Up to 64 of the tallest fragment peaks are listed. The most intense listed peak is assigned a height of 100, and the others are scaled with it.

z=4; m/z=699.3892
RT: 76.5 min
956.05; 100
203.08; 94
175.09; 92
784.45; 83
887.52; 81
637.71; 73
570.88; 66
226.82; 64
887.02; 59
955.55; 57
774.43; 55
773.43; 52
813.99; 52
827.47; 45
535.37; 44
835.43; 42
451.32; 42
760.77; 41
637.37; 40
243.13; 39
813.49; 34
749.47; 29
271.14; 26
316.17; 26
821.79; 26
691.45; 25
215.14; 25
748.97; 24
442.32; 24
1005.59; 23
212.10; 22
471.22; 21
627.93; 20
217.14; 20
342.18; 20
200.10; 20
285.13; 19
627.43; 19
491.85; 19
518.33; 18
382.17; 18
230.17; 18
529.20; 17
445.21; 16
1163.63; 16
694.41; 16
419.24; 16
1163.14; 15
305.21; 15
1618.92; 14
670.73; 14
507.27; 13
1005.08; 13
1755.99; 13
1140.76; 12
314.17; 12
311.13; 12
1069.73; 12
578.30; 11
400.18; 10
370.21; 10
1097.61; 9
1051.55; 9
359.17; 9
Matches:
1. AMIEAGAAAVHFEDQLASVK(tmtpro)K(tmtpro) (prob. 99%)
Chemical formula: C112[13C]14H206N28[15N]4O36S | Calculated mass: 2793.5344 Da | Matched intensity: 59% | Neutral mass: 2793.528 Da | Order not fixed by the main ion series: A1-M2, A5-A9
Labelled peaks: 956.05 -> y11^2 M+1, 203.08 -> b2, 175.09 -> a2, 887.52 -> y10^2 M+1, 637.71 -> y11^3 M+1, 570.88 -> y5^2, 887.02 -> y10^2, 955.55 -> y11^2, 813.99 -> y9^2 M+1, 535.37 -> y4^2, 451.32 -> y1, 637.37 -> y11^3, 813.49 -> y9^2, 749.47 -> y8^2 M+1, 271.14 -> internal-AGAA, 316.17 -> b3, 691.45 -> y7^2, 748.97 -> y8^2, 442.32 -> y2^2, 1005.59 -> y12^2 M+1, 627.93 -> y6^2 M+1, 200.10 -> internal-AGA, 627.43 -> y6^2, 491.85 -> y3^2, 529.20 -> internal-HFED, 445.21 -> b4, 305.21 -> whole tag, 1005.08 -> y12^2, 1140.76 -> y5, 314.17 -> internal-IEA, 1069.73 -> y4

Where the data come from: The digesting enzyme was trypsin. MS instrument: Orbitrap Fusion Lumos.